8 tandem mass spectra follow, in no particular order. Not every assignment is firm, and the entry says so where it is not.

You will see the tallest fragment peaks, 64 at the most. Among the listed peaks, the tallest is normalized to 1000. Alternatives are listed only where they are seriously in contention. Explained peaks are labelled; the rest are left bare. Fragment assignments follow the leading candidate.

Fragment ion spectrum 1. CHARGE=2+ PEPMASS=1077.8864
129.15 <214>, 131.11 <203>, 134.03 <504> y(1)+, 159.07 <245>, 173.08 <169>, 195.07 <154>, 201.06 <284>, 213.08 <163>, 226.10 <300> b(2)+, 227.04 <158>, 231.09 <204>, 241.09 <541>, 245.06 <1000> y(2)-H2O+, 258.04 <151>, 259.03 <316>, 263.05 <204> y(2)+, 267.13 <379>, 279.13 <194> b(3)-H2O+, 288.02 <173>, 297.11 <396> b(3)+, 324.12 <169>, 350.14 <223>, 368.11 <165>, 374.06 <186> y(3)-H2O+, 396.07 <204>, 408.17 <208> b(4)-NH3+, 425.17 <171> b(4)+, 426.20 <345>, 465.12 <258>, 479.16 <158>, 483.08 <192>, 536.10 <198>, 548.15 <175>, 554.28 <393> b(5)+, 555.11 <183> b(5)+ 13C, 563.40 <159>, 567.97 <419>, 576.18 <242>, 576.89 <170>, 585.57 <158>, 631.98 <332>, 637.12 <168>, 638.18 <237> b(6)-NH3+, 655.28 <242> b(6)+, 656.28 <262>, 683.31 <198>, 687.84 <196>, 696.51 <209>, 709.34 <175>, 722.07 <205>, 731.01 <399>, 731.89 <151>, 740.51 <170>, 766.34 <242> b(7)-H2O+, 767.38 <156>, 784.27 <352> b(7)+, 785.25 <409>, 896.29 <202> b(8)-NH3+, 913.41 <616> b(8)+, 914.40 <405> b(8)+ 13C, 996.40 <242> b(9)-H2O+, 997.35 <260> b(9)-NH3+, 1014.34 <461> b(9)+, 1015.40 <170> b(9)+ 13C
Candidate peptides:
#1 KPAQETEETS(ph)SQES(ph)AEED, uncertain, 55%
#2 KPAQETEETSS(ph)QES(ph)AEED, outside chance, 35%
#3 KPAQETEETS(ph)S(ph)QESAEED, outside chance, 5%
The peaks do not settle the modification site.
Source protein: High mobility group protein HMGI-C (Hmga2, P52927)
Protein positions: 91-108

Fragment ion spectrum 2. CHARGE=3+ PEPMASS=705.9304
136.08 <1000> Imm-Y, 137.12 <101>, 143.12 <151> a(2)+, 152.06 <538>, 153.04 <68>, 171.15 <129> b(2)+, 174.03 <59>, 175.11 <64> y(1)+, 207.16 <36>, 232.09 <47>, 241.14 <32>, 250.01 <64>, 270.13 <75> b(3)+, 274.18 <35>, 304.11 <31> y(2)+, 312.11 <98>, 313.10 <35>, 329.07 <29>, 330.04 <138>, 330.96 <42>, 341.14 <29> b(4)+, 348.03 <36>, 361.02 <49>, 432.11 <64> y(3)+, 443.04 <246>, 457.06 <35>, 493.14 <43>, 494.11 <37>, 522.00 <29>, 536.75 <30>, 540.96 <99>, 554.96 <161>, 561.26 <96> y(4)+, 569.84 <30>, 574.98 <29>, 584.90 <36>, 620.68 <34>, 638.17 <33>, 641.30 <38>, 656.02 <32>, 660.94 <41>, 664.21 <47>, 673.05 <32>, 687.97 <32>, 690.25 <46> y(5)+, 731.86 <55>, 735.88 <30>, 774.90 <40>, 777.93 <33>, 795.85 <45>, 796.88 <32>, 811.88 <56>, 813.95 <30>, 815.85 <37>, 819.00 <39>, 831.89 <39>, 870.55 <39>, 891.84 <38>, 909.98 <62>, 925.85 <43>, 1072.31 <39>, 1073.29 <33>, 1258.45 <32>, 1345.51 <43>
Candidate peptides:
#1 GLVAAYS(ph)GESDS(ph)EEEQER, uncertain, 40%
#2 GLVAAYS(ph)GES(ph)DSEEEQER, outside chance, 30%
#3 GLVAAYSGES(ph)DS(ph)EEEQER, outside chance, 15%
#4 GLVAAY(ph)S(ph)GESDSEEEQER, outside chance, 5%
The peaks do not settle the modification site.
Source protein: RNA-binding protein 10 (Rbm10, Q99KG3)
Protein positions: 727-744

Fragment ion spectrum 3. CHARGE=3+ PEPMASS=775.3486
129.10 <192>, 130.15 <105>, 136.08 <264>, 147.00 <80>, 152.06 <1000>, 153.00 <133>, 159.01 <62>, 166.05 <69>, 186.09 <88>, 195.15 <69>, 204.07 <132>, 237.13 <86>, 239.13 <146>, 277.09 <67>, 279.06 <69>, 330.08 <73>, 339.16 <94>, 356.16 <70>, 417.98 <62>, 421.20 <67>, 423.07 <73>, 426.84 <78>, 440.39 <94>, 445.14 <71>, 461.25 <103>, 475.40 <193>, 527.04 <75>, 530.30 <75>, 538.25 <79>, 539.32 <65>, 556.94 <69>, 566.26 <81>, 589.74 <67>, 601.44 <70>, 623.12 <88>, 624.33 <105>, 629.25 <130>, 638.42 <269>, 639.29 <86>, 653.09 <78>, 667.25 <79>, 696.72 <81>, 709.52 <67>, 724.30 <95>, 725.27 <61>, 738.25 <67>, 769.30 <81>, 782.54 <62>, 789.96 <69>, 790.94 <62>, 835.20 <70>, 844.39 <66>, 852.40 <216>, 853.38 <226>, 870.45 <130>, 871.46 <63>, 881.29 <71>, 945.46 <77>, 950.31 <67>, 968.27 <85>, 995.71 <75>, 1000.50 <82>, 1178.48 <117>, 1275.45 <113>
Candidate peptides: unidentified

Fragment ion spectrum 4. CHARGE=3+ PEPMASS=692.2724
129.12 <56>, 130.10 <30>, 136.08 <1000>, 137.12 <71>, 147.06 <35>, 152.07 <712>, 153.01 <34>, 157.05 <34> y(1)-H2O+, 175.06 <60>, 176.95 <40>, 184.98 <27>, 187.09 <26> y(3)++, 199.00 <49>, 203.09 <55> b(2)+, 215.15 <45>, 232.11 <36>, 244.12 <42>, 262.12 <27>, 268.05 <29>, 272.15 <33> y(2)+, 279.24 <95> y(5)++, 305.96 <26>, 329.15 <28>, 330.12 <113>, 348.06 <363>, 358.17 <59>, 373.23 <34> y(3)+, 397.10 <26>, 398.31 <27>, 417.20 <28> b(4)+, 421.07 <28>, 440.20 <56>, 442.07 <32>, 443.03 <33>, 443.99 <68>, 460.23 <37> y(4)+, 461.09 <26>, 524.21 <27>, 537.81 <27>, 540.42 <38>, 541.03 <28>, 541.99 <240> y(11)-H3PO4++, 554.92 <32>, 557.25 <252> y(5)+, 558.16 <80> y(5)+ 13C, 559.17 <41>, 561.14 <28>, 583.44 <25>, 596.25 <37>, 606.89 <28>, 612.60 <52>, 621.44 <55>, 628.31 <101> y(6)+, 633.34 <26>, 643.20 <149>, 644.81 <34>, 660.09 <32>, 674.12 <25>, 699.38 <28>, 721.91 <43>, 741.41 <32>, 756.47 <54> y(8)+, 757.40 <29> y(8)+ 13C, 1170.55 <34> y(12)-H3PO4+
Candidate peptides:
#1 SDVDSSSESES(ph)EGAAPSTPR, outside chance, 35%
#2 SDVDS(ph)SSESESEGAAPSTPR, outside chance, 20%
#3 SDVDSS(ph)SESESEGAAPSTPR, outside chance, 15%
#4 SDVDSSSES(ph)ESEGAAPSTPR, outside chance, 15%
The peaks do not settle the modification site.
Source protein: Treacle protein (Tcof1, O08784)
Protein positions: 603-622

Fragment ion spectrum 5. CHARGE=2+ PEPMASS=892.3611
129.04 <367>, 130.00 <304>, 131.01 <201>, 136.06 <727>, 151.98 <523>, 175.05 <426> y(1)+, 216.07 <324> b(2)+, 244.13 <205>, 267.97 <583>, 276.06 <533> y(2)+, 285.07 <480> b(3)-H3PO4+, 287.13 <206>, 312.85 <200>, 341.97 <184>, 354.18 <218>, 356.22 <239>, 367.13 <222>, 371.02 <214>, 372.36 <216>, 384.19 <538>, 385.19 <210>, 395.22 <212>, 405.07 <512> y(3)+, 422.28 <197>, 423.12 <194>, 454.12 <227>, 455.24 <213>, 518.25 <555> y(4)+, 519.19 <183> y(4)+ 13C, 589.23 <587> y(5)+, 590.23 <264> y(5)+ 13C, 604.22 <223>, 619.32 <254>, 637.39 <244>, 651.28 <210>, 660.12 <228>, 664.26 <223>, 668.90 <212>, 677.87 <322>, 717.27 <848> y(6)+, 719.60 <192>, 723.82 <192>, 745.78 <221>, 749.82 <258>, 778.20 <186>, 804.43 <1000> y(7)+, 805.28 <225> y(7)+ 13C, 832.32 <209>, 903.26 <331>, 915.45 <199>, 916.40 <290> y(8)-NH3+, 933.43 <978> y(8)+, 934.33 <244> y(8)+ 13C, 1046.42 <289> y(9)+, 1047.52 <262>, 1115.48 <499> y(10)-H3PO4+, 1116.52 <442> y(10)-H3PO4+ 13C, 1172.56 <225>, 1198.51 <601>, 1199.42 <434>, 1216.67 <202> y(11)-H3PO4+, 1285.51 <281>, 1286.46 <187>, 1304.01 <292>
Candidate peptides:
#1 SQS(ph)STS(ph)LESQALETR, outside chance, 35%
#2 SQS(ph)S(ph)TSLESQALETR, outside chance, 15%
#3 SQS(ph)ST(ph)SLESQALETR, outside chance, 15%
#4 S(ph)QSSTS(ph)LESQALETR, outside chance, 10%
The peaks do not settle the modification site.

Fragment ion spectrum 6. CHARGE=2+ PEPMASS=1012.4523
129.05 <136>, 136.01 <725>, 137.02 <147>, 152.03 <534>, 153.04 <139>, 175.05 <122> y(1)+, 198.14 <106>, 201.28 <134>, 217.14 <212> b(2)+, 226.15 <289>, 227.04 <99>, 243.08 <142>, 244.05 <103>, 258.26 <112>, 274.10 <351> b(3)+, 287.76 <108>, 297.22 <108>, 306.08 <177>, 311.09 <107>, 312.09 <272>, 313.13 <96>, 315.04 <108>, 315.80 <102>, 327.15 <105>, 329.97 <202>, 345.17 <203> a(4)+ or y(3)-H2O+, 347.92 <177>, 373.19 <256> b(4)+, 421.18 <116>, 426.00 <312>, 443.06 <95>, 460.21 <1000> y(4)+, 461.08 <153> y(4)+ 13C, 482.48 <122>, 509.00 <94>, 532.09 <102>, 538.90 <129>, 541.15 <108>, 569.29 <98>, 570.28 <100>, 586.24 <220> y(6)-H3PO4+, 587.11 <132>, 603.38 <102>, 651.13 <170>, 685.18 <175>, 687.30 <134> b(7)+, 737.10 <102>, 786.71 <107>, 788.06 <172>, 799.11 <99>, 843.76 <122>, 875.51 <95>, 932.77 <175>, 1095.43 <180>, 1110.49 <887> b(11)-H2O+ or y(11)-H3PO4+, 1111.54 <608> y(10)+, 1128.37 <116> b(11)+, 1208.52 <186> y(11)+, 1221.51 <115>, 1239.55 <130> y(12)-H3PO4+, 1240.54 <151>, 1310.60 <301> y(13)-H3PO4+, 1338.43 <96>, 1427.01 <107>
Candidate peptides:
#1 SEGVQDAEPQSLVGS(ph)PSTR, probable, 95%
Chemical formula: C79H131N24O36P
Cleavages seen: 9 of 18
Source protein: Rho guanine nucleotide exchange factor 12 (Arhgef12, Q8R4H2)
Protein positions: 327-345

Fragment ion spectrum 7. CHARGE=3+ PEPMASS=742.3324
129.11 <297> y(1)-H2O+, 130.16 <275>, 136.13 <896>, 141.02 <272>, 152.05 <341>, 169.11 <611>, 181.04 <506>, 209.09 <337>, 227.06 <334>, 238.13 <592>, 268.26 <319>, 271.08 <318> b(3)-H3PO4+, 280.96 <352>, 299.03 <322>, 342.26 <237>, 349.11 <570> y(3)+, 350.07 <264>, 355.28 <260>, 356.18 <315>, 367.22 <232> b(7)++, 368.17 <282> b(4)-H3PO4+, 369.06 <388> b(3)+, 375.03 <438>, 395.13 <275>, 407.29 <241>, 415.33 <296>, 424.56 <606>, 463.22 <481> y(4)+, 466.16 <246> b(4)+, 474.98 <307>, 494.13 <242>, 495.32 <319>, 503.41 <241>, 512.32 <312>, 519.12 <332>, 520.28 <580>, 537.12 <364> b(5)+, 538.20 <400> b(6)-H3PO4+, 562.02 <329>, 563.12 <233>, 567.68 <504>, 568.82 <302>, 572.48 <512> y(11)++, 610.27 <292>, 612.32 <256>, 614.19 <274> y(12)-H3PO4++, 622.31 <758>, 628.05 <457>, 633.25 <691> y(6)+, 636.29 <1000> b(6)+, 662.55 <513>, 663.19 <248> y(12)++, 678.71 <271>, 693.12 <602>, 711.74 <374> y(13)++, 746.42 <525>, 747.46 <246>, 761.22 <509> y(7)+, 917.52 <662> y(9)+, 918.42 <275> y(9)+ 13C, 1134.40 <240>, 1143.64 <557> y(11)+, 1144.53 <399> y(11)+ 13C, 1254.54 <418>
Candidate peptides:
#1 NSS(ph)PAVPAPT(ph)PEGVQAVNTTK, favoured, 80%
#2 NS(ph)SPAVPAPT(ph)PEGVQAVNTTK, outside chance, 20%
The peaks do not settle the modification site.
Source protein: Treacle protein (Tcof1, O08784)
Protein positions: 851-871

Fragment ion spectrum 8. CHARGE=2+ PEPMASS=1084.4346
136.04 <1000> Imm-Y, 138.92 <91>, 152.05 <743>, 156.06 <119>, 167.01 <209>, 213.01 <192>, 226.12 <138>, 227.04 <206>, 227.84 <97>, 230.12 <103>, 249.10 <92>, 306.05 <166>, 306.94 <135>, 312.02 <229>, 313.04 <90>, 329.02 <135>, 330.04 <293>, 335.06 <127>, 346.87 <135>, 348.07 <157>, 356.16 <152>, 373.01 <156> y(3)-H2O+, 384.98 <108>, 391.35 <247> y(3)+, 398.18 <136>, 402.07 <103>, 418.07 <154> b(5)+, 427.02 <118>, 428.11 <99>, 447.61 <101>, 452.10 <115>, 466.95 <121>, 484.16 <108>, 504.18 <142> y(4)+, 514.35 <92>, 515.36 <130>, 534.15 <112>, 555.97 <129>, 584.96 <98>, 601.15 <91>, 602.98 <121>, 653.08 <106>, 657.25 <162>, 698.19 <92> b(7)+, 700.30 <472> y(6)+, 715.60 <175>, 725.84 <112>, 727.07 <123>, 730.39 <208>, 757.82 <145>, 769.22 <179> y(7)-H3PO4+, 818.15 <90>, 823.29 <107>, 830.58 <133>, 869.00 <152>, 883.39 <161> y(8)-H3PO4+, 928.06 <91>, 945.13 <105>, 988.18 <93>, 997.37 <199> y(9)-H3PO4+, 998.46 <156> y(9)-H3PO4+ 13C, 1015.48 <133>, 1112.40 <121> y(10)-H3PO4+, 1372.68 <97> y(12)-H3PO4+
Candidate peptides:
#1 ASSGDIS(ph)PYDNNS(ph)PVLSER, probable, 90%
Chemical formula: C83H132N24O40P2
Cleavages seen: 5 of 18
Source protein: Rho GTPase-activating protein 6 (Arhgap6, O54834)
Protein positions: 663-681

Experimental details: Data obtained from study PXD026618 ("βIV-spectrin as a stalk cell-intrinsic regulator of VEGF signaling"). The sample material stems from Mus musculus. What were the spectra measured on? Orbitrap Fusion Lumos. MS2 resolution: low (0.5 m/z tolerance).